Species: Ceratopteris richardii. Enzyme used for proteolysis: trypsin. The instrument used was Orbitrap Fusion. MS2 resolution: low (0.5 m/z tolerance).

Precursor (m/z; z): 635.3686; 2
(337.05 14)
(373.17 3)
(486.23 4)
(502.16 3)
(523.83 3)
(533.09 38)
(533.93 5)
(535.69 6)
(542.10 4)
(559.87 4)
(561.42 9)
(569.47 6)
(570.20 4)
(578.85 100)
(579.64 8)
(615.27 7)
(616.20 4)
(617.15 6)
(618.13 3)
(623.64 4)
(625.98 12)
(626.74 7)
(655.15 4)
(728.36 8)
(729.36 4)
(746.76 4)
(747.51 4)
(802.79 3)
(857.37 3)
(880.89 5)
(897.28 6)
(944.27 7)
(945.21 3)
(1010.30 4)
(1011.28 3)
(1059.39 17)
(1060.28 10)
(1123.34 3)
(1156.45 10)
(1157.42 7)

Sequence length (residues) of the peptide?
It contains 11 residues.

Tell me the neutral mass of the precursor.
1268.723 Da, i.e. (m/z − 1.00728) × 2.

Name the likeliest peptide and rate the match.
IPDSEILEIIK (confidence 0.99)

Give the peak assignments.
y3+: 373.17
y4+: 502.16
y5+: 615.27
y6+: 728.36
y7+: 857.37
y9+: 1059.39
y10+: 1156.45
y10++: 578.85
b5+: 542.10
b6+: 655.15
b8+: 897.28
b9+: 1010.30
b10+: 1123.34
parent-H2O++: 625.98
y6+ isotope: 729.36
b9+ isotope: 1011.28
y9+ isotope: 1060.28
y10+ isotope: 1157.42

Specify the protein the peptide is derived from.
S-adenosylmethionine synthase (KP509_11G098500, A0A8T2TVQ1), residues 361 to 371; the same sequence is also encoded elsewhere (other genes: 12).

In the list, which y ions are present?
y3, y4, y5, y6, y7, y9 and y10.